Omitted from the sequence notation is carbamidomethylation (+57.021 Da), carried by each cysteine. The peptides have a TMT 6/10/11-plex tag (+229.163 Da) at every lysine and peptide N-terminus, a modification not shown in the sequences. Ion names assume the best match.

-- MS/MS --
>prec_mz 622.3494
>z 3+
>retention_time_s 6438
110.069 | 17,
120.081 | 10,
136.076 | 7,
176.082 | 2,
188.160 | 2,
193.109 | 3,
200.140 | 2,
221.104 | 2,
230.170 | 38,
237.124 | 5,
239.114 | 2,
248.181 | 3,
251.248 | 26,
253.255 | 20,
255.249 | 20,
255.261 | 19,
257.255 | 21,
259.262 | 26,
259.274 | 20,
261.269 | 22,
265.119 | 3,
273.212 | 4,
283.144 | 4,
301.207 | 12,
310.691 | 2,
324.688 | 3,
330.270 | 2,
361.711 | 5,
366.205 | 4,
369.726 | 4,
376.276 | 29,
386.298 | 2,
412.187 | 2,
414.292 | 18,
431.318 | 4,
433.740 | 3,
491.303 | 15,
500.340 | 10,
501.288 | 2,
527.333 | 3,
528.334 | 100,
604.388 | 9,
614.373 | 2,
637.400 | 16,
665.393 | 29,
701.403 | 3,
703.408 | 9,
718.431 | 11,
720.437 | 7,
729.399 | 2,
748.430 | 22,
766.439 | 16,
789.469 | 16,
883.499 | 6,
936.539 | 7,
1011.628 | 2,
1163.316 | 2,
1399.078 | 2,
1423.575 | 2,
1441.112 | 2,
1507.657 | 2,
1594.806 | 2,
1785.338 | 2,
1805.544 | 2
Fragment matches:
b3: 528.334
cleaved tag: 230.170
b4: 665.393
y1: 376.276
b5-18: 748.430
b2: 414.292
H immonium: 110.069
a4: 637.400
y5: 789.469
b5: 766.439
y2: 491.303
b1: 301.207
y4: 718.431
a3: 500.340
F immonium: 120.081
y3: 604.388
Y immonium: 136.076
y6: 936.539
internal TY-28: 237.124
a1: 273.212
internal TY: 265.119
y4-17: 701.403
b4-17(2+): 324.688
a2: 386.298
internal HT-18: 221.104
internal TYF: 412.187
internal HT: 239.114
Possible sequences: {"ALNHTYFANLDK": "99%"}
Mods: only the fixed ones | Calculated mass: 1864.0249 Da | Share of listed intensity explained: 61% | Bonds covered: 11 of 11 | Protein's organism: Mytilus galloprovincialis | Measured neutral mass: 1864.026 Da | Order not fixed by the main ion series: none

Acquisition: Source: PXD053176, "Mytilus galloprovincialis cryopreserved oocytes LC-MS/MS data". The sample comes from Mytilus galloprovincialis. Sample details: material: oocytes; multiplexed conditions: seawater control, DMSO 1.5 M, ethylene glycol 1.5 M, each cryoprotectant with flash freezing or monitored slow freezing; fraction: 6. Protease: trypsin. Data acquired on LTQ Orbitrap Elite.